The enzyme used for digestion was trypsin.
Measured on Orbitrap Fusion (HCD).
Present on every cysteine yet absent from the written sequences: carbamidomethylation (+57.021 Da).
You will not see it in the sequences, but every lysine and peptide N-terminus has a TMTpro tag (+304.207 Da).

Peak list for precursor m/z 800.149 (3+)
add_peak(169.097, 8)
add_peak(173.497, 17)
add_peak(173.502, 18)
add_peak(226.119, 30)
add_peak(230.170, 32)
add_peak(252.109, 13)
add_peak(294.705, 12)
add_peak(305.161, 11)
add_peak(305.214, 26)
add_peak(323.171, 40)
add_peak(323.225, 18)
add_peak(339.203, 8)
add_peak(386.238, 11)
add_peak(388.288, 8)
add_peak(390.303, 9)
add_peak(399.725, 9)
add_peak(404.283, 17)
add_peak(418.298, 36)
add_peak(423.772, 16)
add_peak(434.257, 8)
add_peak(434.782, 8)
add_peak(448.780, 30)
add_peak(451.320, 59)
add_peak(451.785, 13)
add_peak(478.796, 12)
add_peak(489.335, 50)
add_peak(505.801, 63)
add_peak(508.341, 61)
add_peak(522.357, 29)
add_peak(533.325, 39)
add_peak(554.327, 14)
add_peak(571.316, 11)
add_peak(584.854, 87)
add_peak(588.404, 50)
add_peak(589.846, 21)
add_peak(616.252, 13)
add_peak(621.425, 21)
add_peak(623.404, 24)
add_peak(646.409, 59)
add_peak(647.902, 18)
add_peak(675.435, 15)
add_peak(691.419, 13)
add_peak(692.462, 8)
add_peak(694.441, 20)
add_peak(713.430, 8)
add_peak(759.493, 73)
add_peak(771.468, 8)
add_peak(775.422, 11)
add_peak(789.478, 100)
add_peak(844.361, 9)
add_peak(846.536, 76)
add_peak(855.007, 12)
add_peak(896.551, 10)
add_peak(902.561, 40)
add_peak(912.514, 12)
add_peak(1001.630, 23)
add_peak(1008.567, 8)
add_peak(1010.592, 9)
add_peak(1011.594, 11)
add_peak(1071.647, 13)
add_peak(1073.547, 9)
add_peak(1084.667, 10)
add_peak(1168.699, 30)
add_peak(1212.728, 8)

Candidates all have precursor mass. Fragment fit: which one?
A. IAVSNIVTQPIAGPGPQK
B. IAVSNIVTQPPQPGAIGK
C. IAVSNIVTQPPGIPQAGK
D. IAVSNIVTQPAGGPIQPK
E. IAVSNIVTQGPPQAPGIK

IAVSNIVTQPPQPGAIGK, option B. Tally of matched b and y ions: 11 for A, 16 for B, 12 for C, 11 for D and 11 for E.

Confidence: confident, 99%
Labelled peaks: 226.119 int. QP, 305.214 tag ion, 323.171 int. QPP, 339.203 int. PGAI, 390.303 a1, 418.298 b1, 423.772 y6^2, 451.320 y1, 489.335 b2, 508.341 y2, 584.854 y9^2, 588.404 b3, 621.425 y3, 675.435 b4, 692.462 y4, 771.468 b5-H2O, 789.478 b5, 846.536 y6, 902.561 b6, 1001.630 b7, 1071.647 y8, 1084.667 b8-H2O, 1168.699 y9, 1212.728 b9-H2O